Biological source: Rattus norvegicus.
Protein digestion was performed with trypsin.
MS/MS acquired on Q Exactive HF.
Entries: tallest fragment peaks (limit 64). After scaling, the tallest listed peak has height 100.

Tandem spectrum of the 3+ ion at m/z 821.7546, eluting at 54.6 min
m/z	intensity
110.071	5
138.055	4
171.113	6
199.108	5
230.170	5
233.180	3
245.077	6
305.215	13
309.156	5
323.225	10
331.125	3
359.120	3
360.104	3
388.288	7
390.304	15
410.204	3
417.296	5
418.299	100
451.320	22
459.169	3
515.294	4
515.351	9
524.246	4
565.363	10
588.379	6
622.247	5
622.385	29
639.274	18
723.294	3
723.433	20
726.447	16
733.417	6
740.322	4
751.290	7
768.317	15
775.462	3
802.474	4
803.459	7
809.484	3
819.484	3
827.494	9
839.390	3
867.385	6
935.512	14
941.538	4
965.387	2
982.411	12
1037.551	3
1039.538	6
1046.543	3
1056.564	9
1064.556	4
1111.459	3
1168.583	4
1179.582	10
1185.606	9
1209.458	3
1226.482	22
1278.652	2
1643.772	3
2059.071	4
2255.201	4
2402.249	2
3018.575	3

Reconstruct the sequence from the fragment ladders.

The precursor m/z of 821.7546 at charge 3+ translates to a neutral mass of 2462.242 Da.

From the C-terminus, the y series, with water plus one proton (19.018) as its origin:
y1 451.320: +432.302 = K(+304.21)
y2 565.363: +114.043 = N
y3 622.385: +57.022 = G
y4 723.433: +101.048 = T
y6 935.512: +212.079 = a mass that would fit D + P
y7 1064.556: +129.044 = E
y8 1179.582: +115.026 = D
y9 1278.652: +99.070 = V
Mass difference, last y ion to MH+: 1184.60 = unidentified residues

b ladder, starting at 1.007 for a proton, read from the N-terminus:
b1 418.299: +417.292 = L/I with the terminal +304.21
b2 515.351: +97.052 = P
b4 726.447: +211.096 = a mass that would fit N + P
b5 827.494: +101.047 = T
b6 941.538: +114.044 = N
b7 1056.564: +115.026 = D
b8 1185.606: +129.042 = E
b? 1643.772: +458.166 = unidentified residues

b 1643.772 plus y 935.512 differs from the neutral mass plus two protons by 115.03 = D
b 1643.772 plus y 723.433 differs from the neutral mass plus two protons by 97.05 = P

Partial sequence: (tmtpro)-LP<gap 211.096>TNDEVDEDPTGNK(tmtpro). Any L could be I.

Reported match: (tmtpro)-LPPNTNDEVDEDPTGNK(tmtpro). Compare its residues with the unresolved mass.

PN weighs 211.096, for the gap of 211.096.
The peptide's calculated mass is 2462.242 Da.

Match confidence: 99%
Peak assignments:
- 171.113: int PT-28
- 199.108: int PT
- 245.077: int DE
- 305.215: whole tag
- 309.156: int PPN
- 331.125: int TND
- 359.120: int NDE
- 360.104: int DED
- 390.304: a1
- 410.204: int PPNT
- 418.299: b1
- 451.320: y1
- 459.169: int DEVD
- 515.351: b2
- 524.246: int PPNTN
- 565.363: y2
- 622.385: y3
- 639.274: int PPNTND
- 723.433: y4
- 726.447: b4
- 802.474: y5-18
- 803.459: y5-17
- 809.484: b5-18
- 827.494: b5
- 935.512: y6
- 941.538: b6
- 1039.538: b7-17
- 1046.543: y7-18
- 1056.564: b7
- 1064.556: y7
- 1168.583: b8-17
- 1179.582: y8
- 1185.606: b8
- 1278.652: y9
- 1643.772: b12